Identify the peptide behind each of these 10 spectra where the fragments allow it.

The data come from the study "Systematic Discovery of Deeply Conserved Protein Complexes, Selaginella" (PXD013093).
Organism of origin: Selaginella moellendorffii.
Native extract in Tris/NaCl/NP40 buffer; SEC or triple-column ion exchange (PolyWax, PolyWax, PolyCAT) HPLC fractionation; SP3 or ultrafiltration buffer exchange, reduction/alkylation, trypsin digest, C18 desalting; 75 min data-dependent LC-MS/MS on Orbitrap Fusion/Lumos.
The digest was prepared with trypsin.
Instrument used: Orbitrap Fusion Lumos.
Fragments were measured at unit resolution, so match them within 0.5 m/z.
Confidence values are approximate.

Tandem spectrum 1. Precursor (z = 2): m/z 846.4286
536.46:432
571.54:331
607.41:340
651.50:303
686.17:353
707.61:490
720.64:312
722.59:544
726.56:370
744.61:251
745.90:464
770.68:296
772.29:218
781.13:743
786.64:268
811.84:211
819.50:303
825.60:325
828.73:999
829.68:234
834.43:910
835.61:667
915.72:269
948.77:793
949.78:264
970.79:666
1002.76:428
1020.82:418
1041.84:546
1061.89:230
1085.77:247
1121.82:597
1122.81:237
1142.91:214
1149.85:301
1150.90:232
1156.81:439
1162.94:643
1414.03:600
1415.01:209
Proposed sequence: DGDEITIVELADFVR
Est. probability: 90%
Alternatives: none found
Share of listed intensity explained: 28%
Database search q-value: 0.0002
Explained peaks:
536.46:432 y4
571.54:331 n/a
607.41:340 y5
651.50:303 n/a
686.17:353 n/a
707.61:490 n/a
720.64:312 y6
722.59:544 n/a
726.56:370 b7-H2O
744.61:251 b7
745.90:464 n/a
770.68:296 n/a
772.29:218 n/a
781.13:743 n/a
786.64:268 n/a
811.84:211 n/a
819.50:303 n/a
825.60:325 b8-H2O
828.73:999 n/a
829.68:234 n/a
834.43:910 n/a
835.61:667 n/a
915.72:269 n/a
948.77:793 y8
949.78:264 y8 13C
970.79:666 n/a
1002.76:428 n/a
1020.82:418 n/a
1041.84:546 n/a
1061.89:230 y9
1085.77:247 b10
1121.82:597 n/a
1122.81:237 n/a
1142.91:214 n/a
1149.85:301 n/a
1150.90:232 n/a
1156.81:439 b11
1162.94:643 y10
1414.03:600 n/a
1415.01:209 n/a

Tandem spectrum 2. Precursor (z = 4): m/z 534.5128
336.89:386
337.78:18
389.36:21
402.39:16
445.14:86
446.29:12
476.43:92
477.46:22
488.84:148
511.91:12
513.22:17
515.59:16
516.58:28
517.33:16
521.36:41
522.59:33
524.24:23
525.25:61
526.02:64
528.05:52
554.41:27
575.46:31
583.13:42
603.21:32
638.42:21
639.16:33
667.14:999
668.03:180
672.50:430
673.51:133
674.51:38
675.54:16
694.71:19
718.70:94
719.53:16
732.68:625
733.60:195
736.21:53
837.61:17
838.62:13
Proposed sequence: DVAGHGTHVASTAAGMPVSGANK
Est. probability: 90%
Alternatives: none found
Share of listed intensity explained: 71%
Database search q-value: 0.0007
Explained peaks:
336.89:386 y7++
337.78:18 n/a
389.36:21 y4
402.39:16 n/a
445.14:86 b15+++
446.29:12 n/a
476.43:92 y5
477.46:22 y5 13C
488.84:148 b16+++
511.91:12 n/a
513.22:17 n/a
515.59:16 n/a
516.58:28 n/a
517.33:16 n/a
521.36:41 n/a
522.59:33 n/a
524.24:23 n/a
525.25:61 n/a
526.02:64 n/a
528.05:52 n/a
554.41:27 n/a
575.46:31 y6
583.13:42 n/a
603.21:32 n/a
638.42:21 n/a
639.16:33 n/a
667.14:999 b15++
668.03:180 n/a
672.50:430 y7
673.51:133 y7 13C
674.51:38 n/a
675.54:16 n/a
694.71:19 n/a
718.70:94 n/a
719.53:16 n/a
732.68:625 b16++
733.60:195 n/a
736.21:53 n/a
837.61:17 n/a
838.62:13 n/a

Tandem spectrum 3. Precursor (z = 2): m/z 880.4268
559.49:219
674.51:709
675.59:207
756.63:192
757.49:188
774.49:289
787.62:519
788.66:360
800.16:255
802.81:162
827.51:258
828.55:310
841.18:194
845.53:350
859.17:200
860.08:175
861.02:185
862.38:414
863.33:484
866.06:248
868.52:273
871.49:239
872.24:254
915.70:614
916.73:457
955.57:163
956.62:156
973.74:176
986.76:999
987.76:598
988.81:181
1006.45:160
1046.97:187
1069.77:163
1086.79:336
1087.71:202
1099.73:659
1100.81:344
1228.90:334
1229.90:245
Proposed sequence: SGSGNEELAQIDAEIAR
Est. probability: 90%
Alternatives: none found
Share of listed intensity explained: 61%
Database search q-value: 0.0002
Explained peaks:
559.49:219 y5
674.51:709 y6
675.59:207 y6 13C
756.63:192 n/a
757.49:188 n/a
774.49:289 b8
787.62:519 y7
788.66:360 n/a
800.16:255 n/a
802.81:162 n/a
827.51:258 b9-H2O
828.55:310 n/a
841.18:194 n/a
845.53:350 b9
859.17:200 n/a
860.08:175 n/a
861.02:185 n/a
862.38:414 n/a
863.33:484 n/a
866.06:248 n/a
868.52:273 n/a
871.49:239 prec-H2O++
872.24:254 n/a
915.70:614 y8
916.73:457 y8 13C
955.57:163 b10-H2O
956.62:156 n/a
973.74:176 n/a
986.76:999 y9
987.76:598 y9 13C
988.81:181 n/a
1006.45:160 n/a
1046.97:187 n/a
1069.77:163 n/a
1086.79:336 b11
1087.71:202 b11 13C
1099.73:659 y10
1100.81:344 y10 13C
1228.90:334 y11
1229.90:245 y11 13C

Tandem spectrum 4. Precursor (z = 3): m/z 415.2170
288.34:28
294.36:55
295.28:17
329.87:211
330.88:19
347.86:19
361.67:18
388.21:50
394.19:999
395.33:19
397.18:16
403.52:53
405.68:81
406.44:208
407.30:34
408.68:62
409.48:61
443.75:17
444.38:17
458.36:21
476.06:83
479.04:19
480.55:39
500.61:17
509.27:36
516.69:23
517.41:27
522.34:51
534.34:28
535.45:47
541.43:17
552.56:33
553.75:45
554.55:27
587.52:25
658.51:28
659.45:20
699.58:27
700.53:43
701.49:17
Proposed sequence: HRPPSFSM(ox)LR
Est. probability: 90%
Alternatives: none found
Share of listed intensity explained: 12%
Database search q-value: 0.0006
Explained peaks:
288.34:28 n/a
294.36:55 b2
295.28:17 n/a
329.87:211 n/a
330.88:19 n/a
347.86:19 n/a
361.67:18 n/a
388.21:50 n/a
394.19:999 n/a
395.33:19 n/a
397.18:16 n/a
403.52:53 n/a
405.68:81 b7++
406.44:208 n/a
407.30:34 n/a
408.68:62 n/a
409.48:61 n/a
443.75:17 n/a
444.38:17 n/a
458.36:21 n/a
476.06:83 y8++
479.04:19 n/a
480.55:39 n/a
500.61:17 n/a
509.27:36 n/a
516.69:23 n/a
517.41:27 n/a
522.34:51 y4
534.34:28 n/a
535.45:47 b9++
541.43:17 n/a
552.56:33 n/a
553.75:45 n/a
554.55:27 n/a
587.52:25 n/a
658.51:28 n/a
659.45:20 n/a
699.58:27 n/a
700.53:43 n/a
701.49:17 n/a

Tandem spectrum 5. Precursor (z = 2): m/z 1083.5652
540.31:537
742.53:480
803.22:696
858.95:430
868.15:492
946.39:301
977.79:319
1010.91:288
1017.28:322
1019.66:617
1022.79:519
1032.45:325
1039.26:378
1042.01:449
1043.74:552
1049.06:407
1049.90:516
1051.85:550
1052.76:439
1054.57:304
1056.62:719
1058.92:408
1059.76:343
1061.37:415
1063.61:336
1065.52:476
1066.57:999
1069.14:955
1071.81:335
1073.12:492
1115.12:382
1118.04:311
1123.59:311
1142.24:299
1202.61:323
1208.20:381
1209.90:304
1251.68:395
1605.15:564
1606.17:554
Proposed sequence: IYGVEPTESNVLSGGKPGPHK
Est. probability: 60%
Alternatives: none found
Explained peaks:
540.31:537 n/a
742.53:480 n/a
803.22:696 y16++
858.95:430 n/a
868.15:492 n/a
946.39:301 n/a
977.79:319 y10
1010.91:288 b20++
1017.28:322 n/a
1019.66:617 n/a
1022.79:519 n/a
1032.45:325 n/a
1039.26:378 n/a
1042.01:449 n/a
1043.74:552 n/a
1049.06:407 n/a
1049.90:516 n/a
1051.85:550 n/a
1052.76:439 n/a
1054.57:304 n/a
1056.62:719 n/a
1058.92:408 n/a
1059.76:343 n/a
1061.37:415 n/a
1063.61:336 n/a
1065.52:476 n/a
1066.57:999 n/a
1069.14:955 n/a
1071.81:335 n/a
1073.12:492 n/a
1115.12:382 n/a
1118.04:311 n/a
1123.59:311 n/a
1142.24:299 n/a
1202.61:323 n/a
1208.20:381 n/a
1209.90:304 n/a
1251.68:395 n/a
1605.15:564 n/a
1606.17:554 n/a

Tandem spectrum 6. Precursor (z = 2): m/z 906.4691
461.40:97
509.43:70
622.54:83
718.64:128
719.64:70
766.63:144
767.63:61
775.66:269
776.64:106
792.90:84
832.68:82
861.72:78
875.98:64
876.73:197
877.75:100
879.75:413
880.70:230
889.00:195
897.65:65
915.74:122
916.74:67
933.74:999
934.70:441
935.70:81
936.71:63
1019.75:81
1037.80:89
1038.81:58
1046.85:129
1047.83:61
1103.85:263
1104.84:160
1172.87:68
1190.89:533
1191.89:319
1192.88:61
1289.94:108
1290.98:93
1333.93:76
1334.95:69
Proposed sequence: IDFFVSGIGTGGTVTGAGR
Est. probability: 99%
Alternatives: none found
Share of listed intensity explained: 89%
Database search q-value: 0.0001
Explained peaks:
461.40:97 y5
509.43:70 n/a
622.54:83 b5
718.64:128 y8
719.64:70 y8 13C
766.63:144 b7
767.63:61 b7 13C
775.66:269 y9
776.64:106 y9 13C
792.90:84 y17++
832.68:82 n/a
861.72:78 b8-H2O
875.98:64 n/a
876.73:197 y10
877.75:100 y10 13C
879.75:413 b8
880.70:230 b8 13C
889.00:195 n/a
897.65:65 prec-H2O++
915.74:122 y11-H2O
916.74:67 n/a
933.74:999 y11
934.70:441 y11 13C
935.70:81 n/a
936.71:63 b9
1019.75:81 b10-H2O
1037.80:89 b10
1038.81:58 b10 13C
1046.85:129 y12
1047.83:61 y12 13C
1103.85:263 y13
1104.84:160 y13 13C
1172.87:68 y14-H2O
1190.89:533 y14
1191.89:319 y14 13C
1192.88:61 n/a
1289.94:108 y15
1290.98:93 y15 13C
1333.93:76 b14-H2O
1334.95:69 n/a

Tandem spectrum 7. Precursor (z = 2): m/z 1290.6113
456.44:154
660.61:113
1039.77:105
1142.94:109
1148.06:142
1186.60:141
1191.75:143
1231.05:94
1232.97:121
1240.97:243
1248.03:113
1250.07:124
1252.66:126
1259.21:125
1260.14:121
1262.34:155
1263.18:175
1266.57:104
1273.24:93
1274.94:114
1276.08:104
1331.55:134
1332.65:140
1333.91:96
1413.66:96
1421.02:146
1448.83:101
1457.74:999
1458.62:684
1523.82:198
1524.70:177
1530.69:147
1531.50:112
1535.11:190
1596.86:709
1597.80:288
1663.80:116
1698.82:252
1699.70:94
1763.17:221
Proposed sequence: TDTGAQMIDLNSTDSQEIVESVAR
Est. probability: 90%
Alternatives: none found
Share of listed intensity explained: 15%
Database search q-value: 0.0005
Explained peaks:
456.44:154 n/a
660.61:113 y6
1039.77:105 n/a
1142.94:109 b11-H2O
1148.06:142 n/a
1186.60:141 n/a
1191.75:143 n/a
1231.05:94 n/a
1232.97:121 y11
1240.97:243 n/a
1248.03:113 b12
1250.07:124 n/a
1252.66:126 n/a
1259.21:125 n/a
1260.14:121 n/a
1262.34:155 n/a
1263.18:175 n/a
1266.57:104 n/a
1273.24:93 n/a
1274.94:114 n/a
1276.08:104 n/a
1331.55:134 n/a
1332.65:140 n/a
1333.91:96 y12
1413.66:96 n/a
1421.02:146 y13
1448.83:101 n/a
1457.74:999 n/a
1458.62:684 n/a
1523.82:198 n/a
1524.70:177 n/a
1530.69:147 n/a
1531.50:112 n/a
1535.11:190 y14
1596.86:709 n/a
1597.80:288 n/a
1663.80:116 n/a
1698.82:252 n/a
1699.70:94 n/a
1763.17:221 y16

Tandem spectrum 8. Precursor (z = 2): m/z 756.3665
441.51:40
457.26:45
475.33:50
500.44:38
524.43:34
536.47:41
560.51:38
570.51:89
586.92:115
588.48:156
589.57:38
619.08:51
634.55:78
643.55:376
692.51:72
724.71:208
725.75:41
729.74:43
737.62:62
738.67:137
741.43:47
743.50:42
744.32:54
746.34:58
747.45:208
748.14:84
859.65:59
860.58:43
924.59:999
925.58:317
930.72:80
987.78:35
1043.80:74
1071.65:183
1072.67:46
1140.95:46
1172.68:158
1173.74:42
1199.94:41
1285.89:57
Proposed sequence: LILTM(ox)PASM(ox)SMER
Est. probability: 55%
Alternatives: LILTM(ox)PASMSM(ox)ER 35%
The doubt is over which residue is modified.
Explained peaks for the leading candidate:
441.51:40 b4
457.26:45 n/a
475.33:50 n/a
500.44:38 n/a
524.43:34 n/a
536.47:41 y9++
560.51:38 a5
570.51:89 b5-H2O
586.92:115 y10++
588.48:156 b5
589.57:38 b5 13C
619.08:51 n/a
634.55:78 n/a
643.55:376 y11++
692.51:72 n/a
724.71:208 n/a
725.75:41 n/a
729.74:43 n/a
737.62:62 n/a
738.67:137 b7-H2O
741.43:47 n/a
743.50:42 n/a
744.32:54 n/a
746.34:58 n/a
747.45:208 prec-H2O++
748.14:84 n/a
859.65:59 n/a
860.58:43 n/a
924.59:999 y8
925.58:317 y8 13C
930.72:80 n/a
987.78:35 n/a
1043.80:74 n/a
1071.65:183 y9
1072.67:46 y9 13C
1140.95:46 n/a
1172.68:158 y10
1173.74:42 y10 13C
1199.94:41 n/a
1285.89:57 n/a

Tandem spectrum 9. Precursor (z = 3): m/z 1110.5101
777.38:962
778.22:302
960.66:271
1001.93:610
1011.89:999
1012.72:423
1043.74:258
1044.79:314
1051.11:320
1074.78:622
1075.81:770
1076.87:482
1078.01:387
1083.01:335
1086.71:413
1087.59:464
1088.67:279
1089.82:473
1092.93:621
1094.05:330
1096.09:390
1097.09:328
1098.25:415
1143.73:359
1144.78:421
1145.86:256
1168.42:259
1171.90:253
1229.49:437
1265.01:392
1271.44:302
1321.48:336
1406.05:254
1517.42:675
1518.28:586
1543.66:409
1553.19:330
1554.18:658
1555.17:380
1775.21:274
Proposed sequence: EVEDSELADVAAVSAGNNYEIGDM(ox)IAEAM(ox)KR
Est. probability: 90%
Alternatives: none found
Share of listed intensity explained: 23%
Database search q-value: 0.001
Explained peaks:
777.38:962 n/a
778.22:302 n/a
960.66:271 n/a
1001.93:610 y18++
1011.89:999 n/a
1012.72:423 n/a
1043.74:258 n/a
1044.79:314 n/a
1051.11:320 y19++
1074.78:622 n/a
1075.81:770 n/a
1076.87:482 n/a
1078.01:387 n/a
1083.01:335 n/a
1086.71:413 y20++
1087.59:464 b10
1088.67:279 b10 13C
1089.82:473 n/a
1092.93:621 n/a
1094.05:330 n/a
1096.09:390 n/a
1097.09:328 n/a
1098.25:415 n/a
1143.73:359 n/a
1144.78:421 n/a
1145.86:256 n/a
1168.42:259 n/a
1171.90:253 y22++
1229.49:437 b12 or y23++
1265.01:392 y24++
1271.44:302 n/a
1321.48:336 y25++
1406.05:254 n/a
1517.42:675 n/a
1518.28:586 n/a
1543.66:409 b16
1553.19:330 n/a
1554.18:658 n/a
1555.17:380 n/a
1775.21:274 n/a

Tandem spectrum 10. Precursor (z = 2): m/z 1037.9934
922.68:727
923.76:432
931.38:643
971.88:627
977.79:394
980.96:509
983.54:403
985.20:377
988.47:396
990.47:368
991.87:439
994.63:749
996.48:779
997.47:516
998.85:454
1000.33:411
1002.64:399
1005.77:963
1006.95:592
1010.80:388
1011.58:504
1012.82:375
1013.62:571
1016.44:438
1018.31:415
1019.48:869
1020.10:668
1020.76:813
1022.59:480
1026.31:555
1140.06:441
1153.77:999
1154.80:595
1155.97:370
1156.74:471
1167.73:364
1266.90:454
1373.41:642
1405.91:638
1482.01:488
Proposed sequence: DVHELSQISTNSSYFYGK
Est. probability: 90%
Alternatives: none found
Share of listed intensity explained: 20%
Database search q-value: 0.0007
Explained peaks:
922.68:727 b8
923.76:432 b8 13C
931.38:643 y16++
971.88:627 n/a
977.79:394 n/a
980.96:509 n/a
983.54:403 n/a
985.20:377 n/a
988.47:396 n/a
990.47:368 n/a
991.87:439 n/a
994.63:749 n/a
996.48:779 n/a
997.47:516 n/a
998.85:454 n/a
1000.33:411 n/a
1002.64:399 n/a
1005.77:963 n/a
1006.95:592 n/a
1010.80:388 n/a
1011.58:504 n/a
1012.82:375 n/a
1013.62:571 n/a
1016.44:438 n/a
1018.31:415 n/a
1019.48:869 n/a
1020.10:668 n/a
1020.76:813 n/a
1022.59:480 n/a
1026.31:555 n/a
1140.06:441 n/a
1153.77:999 y10
1154.80:595 y10 13C
1155.97:370 n/a
1156.74:471 n/a
1167.73:364 n/a
1266.90:454 y11
1373.41:642 n/a
1405.91:638 n/a
1482.01:488 y13